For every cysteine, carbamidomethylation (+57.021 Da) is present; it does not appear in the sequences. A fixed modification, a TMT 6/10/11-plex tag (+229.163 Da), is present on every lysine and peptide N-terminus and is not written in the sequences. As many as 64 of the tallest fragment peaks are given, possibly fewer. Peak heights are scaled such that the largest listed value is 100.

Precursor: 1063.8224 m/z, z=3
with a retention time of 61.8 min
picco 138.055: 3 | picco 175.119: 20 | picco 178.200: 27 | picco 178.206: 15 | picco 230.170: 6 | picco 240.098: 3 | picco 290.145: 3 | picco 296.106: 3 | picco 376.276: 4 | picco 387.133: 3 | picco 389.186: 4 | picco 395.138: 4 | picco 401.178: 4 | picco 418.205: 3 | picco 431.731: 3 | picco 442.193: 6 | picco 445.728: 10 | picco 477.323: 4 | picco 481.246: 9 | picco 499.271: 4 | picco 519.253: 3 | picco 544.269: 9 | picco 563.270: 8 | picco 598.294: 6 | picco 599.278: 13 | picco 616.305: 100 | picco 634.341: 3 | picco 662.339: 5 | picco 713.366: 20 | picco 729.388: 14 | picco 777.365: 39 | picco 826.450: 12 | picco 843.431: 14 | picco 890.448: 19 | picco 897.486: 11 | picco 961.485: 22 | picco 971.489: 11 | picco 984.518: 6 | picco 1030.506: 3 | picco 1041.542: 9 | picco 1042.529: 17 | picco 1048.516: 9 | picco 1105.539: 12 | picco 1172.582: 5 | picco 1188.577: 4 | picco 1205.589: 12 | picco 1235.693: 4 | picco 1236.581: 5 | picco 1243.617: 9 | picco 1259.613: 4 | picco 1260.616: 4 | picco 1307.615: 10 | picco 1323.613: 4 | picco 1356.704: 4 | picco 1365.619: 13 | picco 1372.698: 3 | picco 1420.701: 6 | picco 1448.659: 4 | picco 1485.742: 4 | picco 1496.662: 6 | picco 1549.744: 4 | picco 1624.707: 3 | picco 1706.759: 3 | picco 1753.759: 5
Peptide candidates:
1. GM[Oxidation]EVDIASGMAIEQM[Oxidation]CYAQNIPTQDR [favoured, 75%]
2. GM[Oxidation]EVDIASGM[Oxidation]AIEQMCYAQNIPTQDR [outside chance, 20%]
The doubt is over which residue is modified.
Protein's organism: Mus musculus
Peak labels (first sequence):
175.119,y1
290.145,y2
418.205,y3
519.253,y4
616.305,y5
729.388,y6
843.431,y7
971.489,y8
1042.529,y9
1205.589,y10
1365.619,y11
563.270,b3
662.339,b4
777.365,b5
890.448,b6
961.485,b7
1048.516,b8
1105.539,b9
1236.581,b10
1307.615,b11
1420.701,b12
1549.744,b13
401.178,y3-NH3
598.294,y5-H2O
599.278,y5-NH3
1448.659,y12-CH4SO
499.271,b3-CH4SO
713.366,b5-CH4SO
826.450,b6-CH4SO
897.486,b7-CH4SO
984.518,b8-CH4SO
1030.506,b8-H2O
1041.542,b9-CH4SO
1172.582,b10-CH4SO
1243.617,b11-CH4SO
1356.704,b12-CH4SO
1485.742,b13-CH4SO
634.341,a4
395.138,int(CYA)
442.193,int(PTQD)
230.170,whole tag

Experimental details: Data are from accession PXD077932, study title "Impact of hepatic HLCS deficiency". Derived from Mus musculus. Experimental condition: run type: fraction series; material: liver; genotype: Hlcs floxed; time: 24 h fasted; tmt mix: eGFP-injected control and iCre-injected Hlcs liver knockout; fraction: 19. Proteins were cut into peptides with trypsin. Acquisition: HCD on Orbitrap Fusion Lumos.